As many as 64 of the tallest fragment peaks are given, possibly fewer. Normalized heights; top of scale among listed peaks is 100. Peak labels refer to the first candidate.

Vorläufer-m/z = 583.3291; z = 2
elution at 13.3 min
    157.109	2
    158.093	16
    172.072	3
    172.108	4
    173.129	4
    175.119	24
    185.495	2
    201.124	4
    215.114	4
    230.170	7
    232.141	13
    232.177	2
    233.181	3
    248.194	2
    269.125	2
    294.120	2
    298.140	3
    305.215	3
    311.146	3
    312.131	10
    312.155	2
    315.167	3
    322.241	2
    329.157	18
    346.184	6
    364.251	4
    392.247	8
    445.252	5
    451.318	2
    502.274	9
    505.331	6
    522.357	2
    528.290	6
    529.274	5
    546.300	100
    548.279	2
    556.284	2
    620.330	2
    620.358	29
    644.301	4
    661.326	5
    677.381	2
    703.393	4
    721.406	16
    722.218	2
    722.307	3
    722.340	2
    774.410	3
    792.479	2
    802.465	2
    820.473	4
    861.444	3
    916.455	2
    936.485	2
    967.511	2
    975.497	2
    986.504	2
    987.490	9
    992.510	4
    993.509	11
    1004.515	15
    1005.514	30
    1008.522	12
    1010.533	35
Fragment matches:
  175.119 y1
  232.141 y2
  346.184 y3
  445.252 y4
  546.300 y5
  661.326 y6
  774.410 y7
  392.247 b1
  505.331 b2
  620.358 b3
  721.406 b4
  820.473 b5
  157.109 y1-H2O
  158.093 y1-NH3
  215.114 y2-NH3
  329.157 y3-NH3
  528.290 y5-H2O
  529.274 y5-NH3
  644.301 y6-NH3
  703.393 b4-H2O
  802.465 b5-H2O
  364.251 a1
  792.479 a5
  172.072 NG internal
  173.129 TV-CO internal
  201.124 TV internal
  315.167 TVN internal
  305.215 cleaved tag
Top candidate: [TMTpro]-SLDTVNGR [0.99]
Theoretical neutral mass: 1164.6423 Da
Error: +1.1 ppm
Bonds covered: 7 of 7
Residues whose order the peaks leave open: none

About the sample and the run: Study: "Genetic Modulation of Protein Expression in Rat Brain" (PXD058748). Taxonomy: Rattus norvegicus. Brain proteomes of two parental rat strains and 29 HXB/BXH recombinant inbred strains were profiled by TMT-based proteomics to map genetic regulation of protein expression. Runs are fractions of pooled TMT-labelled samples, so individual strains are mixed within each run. The sample: material: whole brain. The protein sample was treated with trypsin for digestion. These are HCD spectra acquired on Orbitrap Fusion.